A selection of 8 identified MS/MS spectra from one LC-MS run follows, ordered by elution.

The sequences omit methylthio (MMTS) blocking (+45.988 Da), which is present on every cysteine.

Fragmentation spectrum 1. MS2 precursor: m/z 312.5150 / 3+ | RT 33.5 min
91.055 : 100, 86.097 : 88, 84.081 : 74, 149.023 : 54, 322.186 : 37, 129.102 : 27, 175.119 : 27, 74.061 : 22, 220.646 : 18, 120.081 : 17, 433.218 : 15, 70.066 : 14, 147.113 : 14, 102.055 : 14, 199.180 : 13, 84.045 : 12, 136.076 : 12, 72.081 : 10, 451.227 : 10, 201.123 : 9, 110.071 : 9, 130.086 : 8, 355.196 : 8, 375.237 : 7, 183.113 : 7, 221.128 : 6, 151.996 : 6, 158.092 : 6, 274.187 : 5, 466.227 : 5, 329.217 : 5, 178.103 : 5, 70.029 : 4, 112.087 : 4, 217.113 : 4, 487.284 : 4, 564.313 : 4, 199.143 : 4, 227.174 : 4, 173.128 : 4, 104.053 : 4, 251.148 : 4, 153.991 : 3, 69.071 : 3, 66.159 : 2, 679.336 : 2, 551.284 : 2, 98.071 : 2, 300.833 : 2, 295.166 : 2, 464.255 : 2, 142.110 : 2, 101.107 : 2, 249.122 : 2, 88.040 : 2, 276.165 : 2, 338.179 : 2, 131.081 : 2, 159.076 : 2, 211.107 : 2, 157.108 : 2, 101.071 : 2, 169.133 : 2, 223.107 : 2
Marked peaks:
m/z 175.119: y1 +R
m/z 322.186: y2 +F
m/z 451.227: y3 +E
m/z 564.313: y4 +L
m/z 679.336: y5 +D
m/z 129.102: b2++ +KK
m/z 157.108: y1-H2O
m/z 158.092: y1-NH3
m/z 433.218: y3-H2O
m/z 217.113: y3-H2O++
m/z 355.196: b3-NH3
m/z 178.103: b3-NH3++
m/z 101.107: a1
m/z 84.045: E-H2O immonium
m/z 84.081: K-NH3 immonium
m/z 86.097: L/I immonium
m/z 88.040: D immonium
m/z 102.055: E immonium
m/z 112.087: R-NH3 immonium
m/z 120.081: F immonium
ID: KKDLEFR (confidence 99%)

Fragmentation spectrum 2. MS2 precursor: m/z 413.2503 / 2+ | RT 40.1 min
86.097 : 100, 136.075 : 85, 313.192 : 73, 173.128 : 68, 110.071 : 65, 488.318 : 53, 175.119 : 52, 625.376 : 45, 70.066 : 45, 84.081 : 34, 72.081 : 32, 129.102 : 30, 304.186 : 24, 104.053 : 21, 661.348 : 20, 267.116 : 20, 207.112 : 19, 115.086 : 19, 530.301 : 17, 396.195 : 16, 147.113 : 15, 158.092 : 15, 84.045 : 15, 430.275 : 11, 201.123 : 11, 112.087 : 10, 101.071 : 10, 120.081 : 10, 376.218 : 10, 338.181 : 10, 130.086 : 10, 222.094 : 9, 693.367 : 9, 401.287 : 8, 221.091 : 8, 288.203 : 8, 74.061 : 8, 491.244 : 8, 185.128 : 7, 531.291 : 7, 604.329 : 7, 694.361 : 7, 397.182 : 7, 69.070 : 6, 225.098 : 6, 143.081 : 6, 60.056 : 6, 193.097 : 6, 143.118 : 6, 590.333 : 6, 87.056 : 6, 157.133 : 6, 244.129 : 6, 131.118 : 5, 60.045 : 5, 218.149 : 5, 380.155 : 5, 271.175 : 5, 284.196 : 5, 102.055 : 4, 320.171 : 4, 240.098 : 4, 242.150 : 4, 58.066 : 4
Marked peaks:
m/z 175.119: y1 +R
m/z 288.203: y2 +L
m/z 401.287: y3 +I
m/z 488.318: y4 +S
m/z 625.376: y5 +H
m/z 313.192: y5++
m/z 201.123: b2 +TV
m/z 338.181: b3 +H
m/z 158.092: y1-NH3
m/z 271.175: y2-NH3
m/z 304.186: y5-H2O++
m/z 320.171: b3-H2O
m/z 74.061: a1
m/z 173.128: a2
m/z 225.098: HS internal
m/z 60.045: S immonium
m/z 72.081: V immonium
m/z 86.097: L/I immonium
m/z 110.071: H immonium
m/z 112.087: R-NH3 immonium
ID: TVHSILR (confidence 99%)

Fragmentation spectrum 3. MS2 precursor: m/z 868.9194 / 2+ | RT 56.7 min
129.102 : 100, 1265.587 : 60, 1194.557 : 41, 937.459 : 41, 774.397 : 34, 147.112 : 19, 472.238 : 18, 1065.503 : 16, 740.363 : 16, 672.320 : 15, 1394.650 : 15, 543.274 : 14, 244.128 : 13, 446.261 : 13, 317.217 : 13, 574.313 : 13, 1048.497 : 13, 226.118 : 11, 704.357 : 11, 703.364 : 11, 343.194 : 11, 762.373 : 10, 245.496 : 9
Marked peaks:
m/z 147.112: y1 +K
m/z 317.217: y3 +GI
m/z 446.261: y4 +E
m/z 574.313: y5 +Q
m/z 703.364: y6 +E
m/z 774.397: y7 +A
m/z 937.459: y8 +Y
m/z 1065.503: y9 +Q
m/z 1194.557: y10 +E
m/z 1265.587: y11 +A
m/z 1394.650: y12 +E
m/z 343.194: b3 +VDK
m/z 472.238: b4 +E
m/z 543.274: b5 +A
m/z 672.320: b6 +E
m/z 129.102: y1-H2O
m/z 1048.497: y9-NH3
m/z 244.128: DK internal
ID: VDKEAEQYAEQEGIK (confidence 99%)

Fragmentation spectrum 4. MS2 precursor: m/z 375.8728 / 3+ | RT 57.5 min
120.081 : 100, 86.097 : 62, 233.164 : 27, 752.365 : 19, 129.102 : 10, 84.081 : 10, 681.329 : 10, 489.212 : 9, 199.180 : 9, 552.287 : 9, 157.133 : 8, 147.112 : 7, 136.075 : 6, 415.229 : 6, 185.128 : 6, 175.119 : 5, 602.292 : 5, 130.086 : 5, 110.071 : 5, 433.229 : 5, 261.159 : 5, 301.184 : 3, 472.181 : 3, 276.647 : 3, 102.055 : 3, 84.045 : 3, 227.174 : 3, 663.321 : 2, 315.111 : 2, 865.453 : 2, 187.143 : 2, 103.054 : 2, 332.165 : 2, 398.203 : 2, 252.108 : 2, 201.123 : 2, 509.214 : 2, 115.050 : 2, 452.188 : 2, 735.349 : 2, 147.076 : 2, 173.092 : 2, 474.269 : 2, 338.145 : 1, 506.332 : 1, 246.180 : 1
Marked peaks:
m/z 147.112: y1 +K
m/z 301.184: y3 +GP
m/z 415.229: y4 +N
m/z 552.287: y5 +H
m/z 276.647: y5++
m/z 681.329: y6 +E
m/z 752.365: y7 +A
m/z 865.453: y8 +L
m/z 433.229: y8++
m/z 261.159: b2 +FL
m/z 129.102: y1-H2O
m/z 130.086: y1-NH3
m/z 398.203: y4-NH3
m/z 663.321: y6-H2O
m/z 332.165: y6-H2O++
m/z 233.164: a2
m/z 157.133: LA-CO internal
m/z 185.128: LA internal
m/z 199.180: LL-CO internal
m/z 227.174: LL internal
m/z 252.108: HN internal
m/z 338.145: AEH internal
m/z 452.188: AEHN internal
m/z 84.045: E-H2O immonium
m/z 84.081: K-NH3 immonium
m/z 86.097: L/I immonium
m/z 102.055: E immonium
m/z 110.071: H immonium
m/z 120.081: F immonium
ID: FLLAEHNGPK (confidence 99%)

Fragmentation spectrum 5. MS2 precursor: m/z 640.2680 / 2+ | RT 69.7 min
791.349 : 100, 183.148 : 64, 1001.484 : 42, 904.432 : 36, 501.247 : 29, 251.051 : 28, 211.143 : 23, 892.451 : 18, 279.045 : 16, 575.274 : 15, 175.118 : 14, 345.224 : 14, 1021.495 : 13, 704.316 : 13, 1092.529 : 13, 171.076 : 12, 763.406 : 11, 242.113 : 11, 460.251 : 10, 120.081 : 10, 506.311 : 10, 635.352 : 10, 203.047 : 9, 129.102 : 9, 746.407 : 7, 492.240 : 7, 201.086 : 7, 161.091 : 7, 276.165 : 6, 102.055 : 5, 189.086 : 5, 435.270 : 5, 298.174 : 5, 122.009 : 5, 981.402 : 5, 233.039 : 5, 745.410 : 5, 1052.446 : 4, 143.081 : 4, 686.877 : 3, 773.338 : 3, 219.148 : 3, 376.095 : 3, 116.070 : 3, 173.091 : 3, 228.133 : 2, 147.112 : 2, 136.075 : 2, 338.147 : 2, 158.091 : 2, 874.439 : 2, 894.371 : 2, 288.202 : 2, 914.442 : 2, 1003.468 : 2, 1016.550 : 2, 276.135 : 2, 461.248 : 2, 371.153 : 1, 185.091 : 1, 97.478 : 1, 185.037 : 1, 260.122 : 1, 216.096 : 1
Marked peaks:
m/z 175.118: y1 +R
m/z 345.224: y3 +VA
m/z 460.251: y4 +D
m/z 575.274: y5 +D
m/z 704.316: y6 +E
m/z 791.349: y7 +S
m/z 904.432: y8 +L
m/z 1001.484: y9 +P
m/z 501.247: y9++
m/z 279.045: b2 +CE
m/z 376.095: b3 +P
m/z 158.091: y1-NH3
m/z 773.338: y7-H2O
m/z 492.240: y9-H2O++
m/z 122.009: a1
m/z 251.051: a2
m/z 183.148: PL-CO internal
m/z 211.143: PL internal
m/z 298.174: PLS internal
m/z 102.055: E immonium
ID: CEPLSEDDVAR (confidence 99%)

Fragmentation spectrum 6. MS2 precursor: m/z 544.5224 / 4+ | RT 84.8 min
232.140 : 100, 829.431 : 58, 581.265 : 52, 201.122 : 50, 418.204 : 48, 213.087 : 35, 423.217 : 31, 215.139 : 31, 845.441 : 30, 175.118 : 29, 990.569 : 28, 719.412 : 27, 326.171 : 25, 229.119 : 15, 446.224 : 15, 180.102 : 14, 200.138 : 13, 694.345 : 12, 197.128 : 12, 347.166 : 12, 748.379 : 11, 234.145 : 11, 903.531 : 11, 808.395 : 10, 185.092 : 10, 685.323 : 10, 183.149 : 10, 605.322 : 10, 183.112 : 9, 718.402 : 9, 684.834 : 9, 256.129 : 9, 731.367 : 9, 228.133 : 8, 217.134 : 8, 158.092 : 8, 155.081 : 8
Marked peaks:
m/z 175.118: y1 +R
m/z 232.140: y2 +G
m/z 347.166: y3 +D
m/z 418.204: y4 +A
m/z 581.265: y5 +Y
m/z 694.345: y6 +L
m/z 808.395: y7 +N
m/z 326.171: b3 +LPD
m/z 158.092: y1-NH3
m/z 183.149: a2
ID: LPDILNHGQHNQNLYADGR (confidence 90%)

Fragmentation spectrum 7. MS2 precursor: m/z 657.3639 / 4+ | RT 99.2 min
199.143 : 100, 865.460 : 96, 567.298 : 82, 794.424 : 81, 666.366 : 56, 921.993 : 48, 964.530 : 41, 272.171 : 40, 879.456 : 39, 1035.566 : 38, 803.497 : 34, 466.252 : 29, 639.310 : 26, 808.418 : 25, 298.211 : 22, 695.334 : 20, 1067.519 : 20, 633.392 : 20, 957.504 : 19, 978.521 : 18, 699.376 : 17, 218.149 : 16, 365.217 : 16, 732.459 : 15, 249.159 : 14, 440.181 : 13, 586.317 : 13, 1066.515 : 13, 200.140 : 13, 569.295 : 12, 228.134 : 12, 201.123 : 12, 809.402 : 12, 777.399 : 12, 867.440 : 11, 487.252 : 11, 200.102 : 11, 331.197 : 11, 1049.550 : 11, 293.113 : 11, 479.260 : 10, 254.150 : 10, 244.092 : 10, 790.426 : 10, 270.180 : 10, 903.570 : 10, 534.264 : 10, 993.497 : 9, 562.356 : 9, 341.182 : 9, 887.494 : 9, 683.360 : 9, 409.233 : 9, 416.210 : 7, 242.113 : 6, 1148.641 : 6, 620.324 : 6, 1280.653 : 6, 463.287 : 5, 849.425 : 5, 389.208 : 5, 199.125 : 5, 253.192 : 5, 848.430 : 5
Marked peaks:
m/z 272.171: y2 +PR
m/z 409.233: y3 +H
m/z 466.252: y4 +G
m/z 567.298: y5 +T
m/z 666.366: y6 +V
m/z 794.424: y7 +Q
m/z 865.460: y8 +A
m/z 964.530: y9 +V
m/z 1035.566: y10 +A
m/z 1148.641: y11 +L
m/z 921.993: y17++
m/z 199.143: b2 +VV
m/z 298.211: b3 +V
m/z 777.399: y7-NH3
m/z 848.430: y8-NH3
m/z 200.102: AQ internal
m/z 200.140: LN-CO internal
m/z 201.123: SL internal
m/z 228.134: LN internal
m/z 244.092: EN internal
m/z 270.180: VVA internal
m/z 416.210: TSLN internal
m/z 695.334: PPKENE internal
ID: VVVATSLNPPKENELAVAQVTGHPR (confidence 99%)

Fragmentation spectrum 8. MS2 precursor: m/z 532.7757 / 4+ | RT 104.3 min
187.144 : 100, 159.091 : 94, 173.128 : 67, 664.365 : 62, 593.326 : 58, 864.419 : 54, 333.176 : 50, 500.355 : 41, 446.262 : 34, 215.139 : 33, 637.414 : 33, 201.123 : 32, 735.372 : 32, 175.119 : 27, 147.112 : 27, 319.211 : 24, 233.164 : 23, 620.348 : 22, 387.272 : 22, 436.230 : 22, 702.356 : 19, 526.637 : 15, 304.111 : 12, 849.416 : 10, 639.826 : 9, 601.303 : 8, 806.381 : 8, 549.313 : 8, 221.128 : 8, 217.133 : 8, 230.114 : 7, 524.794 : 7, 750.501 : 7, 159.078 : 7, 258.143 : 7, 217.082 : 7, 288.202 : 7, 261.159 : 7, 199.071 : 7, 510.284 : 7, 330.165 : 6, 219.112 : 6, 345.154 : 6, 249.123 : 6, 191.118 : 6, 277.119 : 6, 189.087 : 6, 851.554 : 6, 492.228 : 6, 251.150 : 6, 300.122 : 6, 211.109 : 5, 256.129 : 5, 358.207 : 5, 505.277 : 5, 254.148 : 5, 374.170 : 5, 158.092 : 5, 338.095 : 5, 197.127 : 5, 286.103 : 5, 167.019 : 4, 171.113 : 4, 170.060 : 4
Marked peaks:
m/z 147.112: y1 +K
m/z 333.176: y3 +GE
m/z 446.262: y4 +I
m/z 593.326: y5 +F
m/z 664.365: y6 +A
m/z 201.123: b2 +LS
m/z 330.165: b3 +E
m/z 639.826: b11++
m/z 258.143: y2-H2O
m/z 806.381: b7-H2O
m/z 173.128: a2
m/z 159.091: W immonium
ID: LSENDKHIVNQWAFIGEK (confidence 90%)

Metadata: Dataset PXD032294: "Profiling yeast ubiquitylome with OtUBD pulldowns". Species: Saccharomyces cerevisiae. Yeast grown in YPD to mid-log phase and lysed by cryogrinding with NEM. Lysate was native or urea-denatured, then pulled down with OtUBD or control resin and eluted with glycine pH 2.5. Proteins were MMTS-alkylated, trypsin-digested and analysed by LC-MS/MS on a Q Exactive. Peptides were produced with trypsin as the protease. The instrument in this experiment was Q Exactive.